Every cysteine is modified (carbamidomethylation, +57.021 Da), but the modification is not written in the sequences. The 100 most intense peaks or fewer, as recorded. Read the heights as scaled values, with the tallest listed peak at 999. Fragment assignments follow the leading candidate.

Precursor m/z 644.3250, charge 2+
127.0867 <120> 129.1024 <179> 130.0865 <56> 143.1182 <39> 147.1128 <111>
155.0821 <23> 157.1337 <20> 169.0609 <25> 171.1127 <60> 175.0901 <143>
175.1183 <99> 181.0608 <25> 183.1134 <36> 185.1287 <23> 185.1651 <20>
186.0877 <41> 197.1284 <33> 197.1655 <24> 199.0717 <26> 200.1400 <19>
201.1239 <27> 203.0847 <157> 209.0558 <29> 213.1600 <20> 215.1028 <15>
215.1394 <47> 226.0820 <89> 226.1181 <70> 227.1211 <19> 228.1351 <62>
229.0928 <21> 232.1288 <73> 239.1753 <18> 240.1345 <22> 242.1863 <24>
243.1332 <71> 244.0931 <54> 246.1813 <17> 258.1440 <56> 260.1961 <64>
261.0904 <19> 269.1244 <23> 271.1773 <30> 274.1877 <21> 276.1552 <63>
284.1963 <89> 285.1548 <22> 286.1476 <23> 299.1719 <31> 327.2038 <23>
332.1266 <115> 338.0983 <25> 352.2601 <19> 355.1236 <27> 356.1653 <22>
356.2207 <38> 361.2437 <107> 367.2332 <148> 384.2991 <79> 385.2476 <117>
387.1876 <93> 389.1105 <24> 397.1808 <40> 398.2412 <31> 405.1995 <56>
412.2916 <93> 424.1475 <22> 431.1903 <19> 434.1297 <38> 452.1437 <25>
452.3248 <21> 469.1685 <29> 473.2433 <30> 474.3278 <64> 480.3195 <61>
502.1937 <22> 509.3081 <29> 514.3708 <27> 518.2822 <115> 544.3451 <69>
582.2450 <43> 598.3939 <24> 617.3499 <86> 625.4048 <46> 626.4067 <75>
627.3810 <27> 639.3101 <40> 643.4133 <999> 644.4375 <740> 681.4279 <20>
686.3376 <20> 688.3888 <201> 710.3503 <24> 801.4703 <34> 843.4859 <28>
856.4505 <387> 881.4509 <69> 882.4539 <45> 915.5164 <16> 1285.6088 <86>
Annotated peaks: 147.11 [y1 +K], 276.16 [y2 +E], 405.20 [y3 +E], 518.28 [y4 +I], 617.35 [y5 +V], 688.39 [y6 +A], 801.47 [y7 +I], 915.52 [y8 +N], 244.09 [b2 +EN], 129.10 [y1-H2O], 130.09 [y1-NH3], 258.14 [y2-H2O], 387.19 [y3-H2O], 226.08 [b2-H2O], 355.12 [b3-H2O], 469.17 [b4-H2O], 284.20 [internal IAV], 299.17 [internal NIA], 398.24 [internal NIAV]
Best hit: ENENIAVIEEK, 99%
Modified residues: none
Chemical formula: C54H90N14O22
Monoisotopic mass: 1286.6354 Da
Error: +0.0 ppm
Intensity explained: 20%
From protein: NADH dehydrogenase [ubiquinone] 1 alpha subcomplex subunit 5 (LOC413014, A0A7M7R6E2)
Location: 61-71
Residues the ladder does not order: E1-N2

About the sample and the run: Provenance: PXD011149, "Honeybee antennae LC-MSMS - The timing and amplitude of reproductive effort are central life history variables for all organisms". The sample derives from Apis mellifera. The proteins underwent trypsin digestion. Recorded on Q Exactive.